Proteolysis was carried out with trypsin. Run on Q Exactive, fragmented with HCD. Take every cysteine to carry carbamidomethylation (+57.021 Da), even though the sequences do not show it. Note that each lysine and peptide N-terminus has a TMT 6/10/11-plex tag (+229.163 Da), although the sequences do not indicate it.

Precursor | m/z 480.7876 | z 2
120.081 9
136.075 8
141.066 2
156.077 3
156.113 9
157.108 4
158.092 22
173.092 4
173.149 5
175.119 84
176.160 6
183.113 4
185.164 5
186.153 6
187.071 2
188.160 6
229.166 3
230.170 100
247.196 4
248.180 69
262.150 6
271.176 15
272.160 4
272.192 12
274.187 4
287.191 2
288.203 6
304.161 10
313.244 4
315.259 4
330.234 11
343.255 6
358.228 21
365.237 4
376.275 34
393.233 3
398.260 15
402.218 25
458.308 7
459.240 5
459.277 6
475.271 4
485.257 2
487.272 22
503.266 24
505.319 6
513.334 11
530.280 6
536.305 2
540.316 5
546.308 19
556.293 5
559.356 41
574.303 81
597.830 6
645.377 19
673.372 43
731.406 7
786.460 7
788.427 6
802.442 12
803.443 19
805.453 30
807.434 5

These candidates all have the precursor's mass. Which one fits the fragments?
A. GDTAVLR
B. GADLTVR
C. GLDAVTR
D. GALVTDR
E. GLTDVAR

GDTAVLR (A). Matched b and y ions per candidate: 10 for A, 5 for B, 3 for C, 4 for D and 3 for E.

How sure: 0.99
Ions assigned:
- y1-H2O, 157.108
- y1-NH3, 158.092
- y1, 175.119
- tag ion, 230.170
- y2-NH3, 271.176
- int. TAV, 272.160
- b1, 287.191
- y2, 288.203
- b2, 402.218
- y4, 458.308
- a3, 475.271
- b3-H2O, 485.257
- b3, 503.266
- a4, 546.308
- b4-H2O, 556.293
- y5, 559.356
- b4, 574.303
- a5, 645.377
- b5, 673.372
- b6, 786.460